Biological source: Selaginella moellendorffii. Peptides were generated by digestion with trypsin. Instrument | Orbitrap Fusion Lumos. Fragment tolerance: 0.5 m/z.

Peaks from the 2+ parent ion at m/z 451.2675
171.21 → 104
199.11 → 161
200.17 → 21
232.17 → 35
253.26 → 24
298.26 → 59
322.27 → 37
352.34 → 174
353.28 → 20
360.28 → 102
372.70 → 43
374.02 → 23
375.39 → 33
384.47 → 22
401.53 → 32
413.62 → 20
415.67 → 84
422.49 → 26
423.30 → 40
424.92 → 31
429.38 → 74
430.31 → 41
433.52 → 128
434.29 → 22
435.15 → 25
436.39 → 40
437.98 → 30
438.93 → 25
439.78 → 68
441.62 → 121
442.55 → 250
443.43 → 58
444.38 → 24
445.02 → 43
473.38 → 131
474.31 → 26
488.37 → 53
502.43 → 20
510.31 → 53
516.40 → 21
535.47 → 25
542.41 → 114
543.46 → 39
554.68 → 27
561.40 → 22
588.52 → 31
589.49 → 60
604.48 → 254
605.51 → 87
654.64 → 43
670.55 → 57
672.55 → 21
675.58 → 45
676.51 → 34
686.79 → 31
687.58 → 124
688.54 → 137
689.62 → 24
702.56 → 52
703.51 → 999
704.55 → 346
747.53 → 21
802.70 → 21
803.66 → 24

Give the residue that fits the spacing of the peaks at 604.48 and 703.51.
A gap of 99.03 fits valine (V), residue mass 99.07.

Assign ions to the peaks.
232.17 -> y2, 360.28 -> y3, 473.38 -> y4, 604.48 -> y5, 703.51 -> y6, 352.34 -> y6++, 199.11 -> b2, 298.26 -> b3, 429.38 -> b4, 542.41 -> b5, 670.55 -> b6, 171.21 -> a2, 442.55 -> parent-H2O++, 474.31 -> y4 isotope, 543.46 -> b5 isotope, 605.51 -> y5 isotope, 704.55 -> y6 isotope

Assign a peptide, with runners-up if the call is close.
VVVMLQGR (99%)

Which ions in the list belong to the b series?
b2, b3, b4, b5 and b6.

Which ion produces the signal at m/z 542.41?
m/z 542.41 is b5: the first 5 residues (VVVML), charge 1+.